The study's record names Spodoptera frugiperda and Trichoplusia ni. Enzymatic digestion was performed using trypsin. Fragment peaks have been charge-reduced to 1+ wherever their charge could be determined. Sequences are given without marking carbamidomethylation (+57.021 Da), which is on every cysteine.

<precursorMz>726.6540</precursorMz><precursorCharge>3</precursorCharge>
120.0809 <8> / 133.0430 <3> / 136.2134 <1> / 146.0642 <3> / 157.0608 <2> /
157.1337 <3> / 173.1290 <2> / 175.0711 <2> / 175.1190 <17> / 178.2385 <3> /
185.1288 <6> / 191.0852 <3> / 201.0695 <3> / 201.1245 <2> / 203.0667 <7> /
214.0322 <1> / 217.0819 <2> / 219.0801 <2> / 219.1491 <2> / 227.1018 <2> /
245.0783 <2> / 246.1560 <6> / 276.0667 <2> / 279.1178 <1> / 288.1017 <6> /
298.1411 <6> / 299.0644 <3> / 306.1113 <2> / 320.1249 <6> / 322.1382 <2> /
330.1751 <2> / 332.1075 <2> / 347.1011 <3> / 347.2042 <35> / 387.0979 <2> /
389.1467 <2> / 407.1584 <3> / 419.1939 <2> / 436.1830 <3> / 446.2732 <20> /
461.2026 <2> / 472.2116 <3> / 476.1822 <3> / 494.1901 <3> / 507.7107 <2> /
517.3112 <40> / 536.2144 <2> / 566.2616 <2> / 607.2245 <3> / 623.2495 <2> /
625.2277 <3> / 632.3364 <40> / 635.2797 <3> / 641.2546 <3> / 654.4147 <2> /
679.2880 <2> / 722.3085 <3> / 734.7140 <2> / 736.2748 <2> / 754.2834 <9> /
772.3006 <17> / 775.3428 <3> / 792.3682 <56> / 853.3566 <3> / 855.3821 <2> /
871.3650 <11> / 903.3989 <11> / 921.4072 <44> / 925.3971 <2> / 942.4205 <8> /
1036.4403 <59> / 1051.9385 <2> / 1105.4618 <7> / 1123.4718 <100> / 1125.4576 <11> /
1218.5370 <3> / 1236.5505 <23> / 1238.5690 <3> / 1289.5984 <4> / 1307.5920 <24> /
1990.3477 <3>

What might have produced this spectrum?
MSSFGDFVALSDECDAVTAR [secure]

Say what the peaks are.
ion	m/z
y10	1123.4718
y9	1036.4403
y7	792.3682
y8	921.4072
y6	632.3364
y5	517.3112
y3	347.2042
y12	1307.5920
y11	1236.5505
y4	446.2732
y1	175.1190
b7	772.3006
b8	871.3650
y8-H2O	903.3989
b7-H2O	754.2834
imm(F)	120.0809
internal SD	203.0667
y10-H2O	1105.4618
internal AL	185.1288
y2	246.1560
internal FGD	320.1249
b3-H2O	288.1017
y7-NH3	775.3428
b6	625.2277
a2	191.0852
internal CDA	347.1011
internal SFGD	407.1584
internal AL-CO	157.1337
y11-H2O	1218.5370
b8-H2O	853.3566
imm(C(cam))	133.0430
b6-H2O	607.2245
b2-H2O	201.0695
internal SDE	332.1075
y3-NH3	330.1751
b2	219.0801
b3	306.1113
y8^2	461.2026
internal DE-CO	217.0819
internal GDFV	419.1939
internal CD	276.0667
internal SS	175.0711
internal LS	201.1245
internal DE	245.0783
internal SSF	322.1382
internal SS-H2O	157.0608
internal LS-CO	173.1290